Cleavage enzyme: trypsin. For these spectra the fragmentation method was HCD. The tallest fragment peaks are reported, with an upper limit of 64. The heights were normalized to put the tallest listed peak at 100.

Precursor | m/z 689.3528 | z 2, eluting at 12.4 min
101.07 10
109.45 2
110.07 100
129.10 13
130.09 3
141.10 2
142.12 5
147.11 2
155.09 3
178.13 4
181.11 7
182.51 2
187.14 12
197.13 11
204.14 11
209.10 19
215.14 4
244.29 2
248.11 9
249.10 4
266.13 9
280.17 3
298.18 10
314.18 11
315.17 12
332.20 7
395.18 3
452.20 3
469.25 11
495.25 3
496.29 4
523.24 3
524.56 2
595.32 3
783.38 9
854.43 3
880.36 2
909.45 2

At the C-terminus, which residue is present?
K (lysine).

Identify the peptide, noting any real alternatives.
ITTAHAWQHQGK (firm)

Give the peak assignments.
101.07 → immonium Q
110.07 → immonium H
129.10 → y1-18
130.09 → y1-17
147.11 → y1
181.11 → AH-28 internal
187.14 → a2
197.13 → b2-18
204.14 → y2
209.10 → AH internal
215.14 → b2
266.13 → QH internal
298.18 → b3-18
314.18 → y3-18
315.17 → y3-17
332.20 → y3
395.18 → HAW internal
452.20 → WQH internal
469.25 → y4
523.24 → y9-17^2
595.32 → b6
783.38 → y6
854.43 → y7
909.45 → b8